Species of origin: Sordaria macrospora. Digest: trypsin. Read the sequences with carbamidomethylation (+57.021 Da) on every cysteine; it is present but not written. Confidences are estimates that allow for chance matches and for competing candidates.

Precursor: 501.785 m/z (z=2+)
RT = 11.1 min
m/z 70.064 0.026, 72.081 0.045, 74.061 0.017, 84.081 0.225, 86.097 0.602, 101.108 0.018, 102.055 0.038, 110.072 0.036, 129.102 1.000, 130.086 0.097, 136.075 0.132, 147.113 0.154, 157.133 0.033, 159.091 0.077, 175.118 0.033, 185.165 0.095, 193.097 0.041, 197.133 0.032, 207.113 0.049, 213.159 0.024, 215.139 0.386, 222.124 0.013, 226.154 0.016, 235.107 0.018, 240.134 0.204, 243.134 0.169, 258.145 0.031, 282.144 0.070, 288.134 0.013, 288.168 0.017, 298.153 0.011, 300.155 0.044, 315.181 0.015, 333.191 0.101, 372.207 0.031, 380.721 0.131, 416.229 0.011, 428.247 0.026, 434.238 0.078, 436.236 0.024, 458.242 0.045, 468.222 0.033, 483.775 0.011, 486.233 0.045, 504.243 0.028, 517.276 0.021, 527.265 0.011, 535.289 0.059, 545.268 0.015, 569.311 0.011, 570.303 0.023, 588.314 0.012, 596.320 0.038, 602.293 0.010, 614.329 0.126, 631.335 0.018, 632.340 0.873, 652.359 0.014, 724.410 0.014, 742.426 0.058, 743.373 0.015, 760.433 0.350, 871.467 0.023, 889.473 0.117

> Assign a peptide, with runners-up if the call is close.
LEKPTTWK - 0.99

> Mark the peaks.
Imm-P = 70.064; Imm-T = 74.061; Imm-K-NH3 = 84.081; Imm-L/I = 86.097; Imm-K = 101.108; Imm-E = 102.055; y1-H2O = 129.102; y1-NH3 = 130.086; y1 = 147.113; Imm-W = 159.091; a2 = 215.139; int. KP = 226.154; int. EK-H2O = 240.134; b2 = 243.134; int. EK = 258.145; int. PTT-H2O = 282.144; int. TW = 288.134; int. PTT = 300.155; y2-H2O = 315.181; y2 = 333.191; y6-NH3++ = 372.207; y6++ = 380.721; y3-H2O = 416.229; int. KPTT = 428.247; y3 = 434.238; y7-H2O++ = 436.236; int. PTTW = 486.233; y4-H2O = 517.276; y4 = 535.289; y5-H2O = 614.329; y5 = 632.340; b6-H2O = 652.359; y6-H2O = 742.426; y6 = 760.433; y7-H2O = 871.467; y7 = 889.473

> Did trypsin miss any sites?
No, none.

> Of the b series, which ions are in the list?
b2.

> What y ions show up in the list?
y1, y2, y3, y4, y5, y6 and y7.